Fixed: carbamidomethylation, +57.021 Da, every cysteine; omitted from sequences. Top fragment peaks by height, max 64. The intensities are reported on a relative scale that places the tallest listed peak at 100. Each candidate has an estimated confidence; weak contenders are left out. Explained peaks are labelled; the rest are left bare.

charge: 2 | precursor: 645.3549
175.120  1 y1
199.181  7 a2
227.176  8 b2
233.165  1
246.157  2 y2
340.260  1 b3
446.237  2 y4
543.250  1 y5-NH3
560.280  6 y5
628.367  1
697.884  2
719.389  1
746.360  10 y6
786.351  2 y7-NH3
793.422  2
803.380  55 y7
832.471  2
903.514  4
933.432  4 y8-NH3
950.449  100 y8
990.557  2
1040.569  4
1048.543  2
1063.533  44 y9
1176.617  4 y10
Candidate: LLIFGWNAEAR
Certainty: very strong
PTMs: none
Error: +1.9 ppm
Matched intensity: 92%
Residues the ladder does not order: A8-E9

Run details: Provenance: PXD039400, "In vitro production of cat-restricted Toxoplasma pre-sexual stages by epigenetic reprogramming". The study's record names Homo sapiens and Toxoplasma gondii RH. Recorded for this sample: strain: RH AP2XII-1 mAID / AP2XI-2 mAID; material: infected human foreskin fibroblast cells; genotype: AP2XII-1 and AP2XI-2 conditional double knockdown (auxin-inducible degron); treatment: indole-3-acetic acid (AP2 depletion); time: 48 h; medium: DMEM with 10% fetal bovine serum. The digest was prepared with trypsin. MS/MS acquired on Q Exactive HF.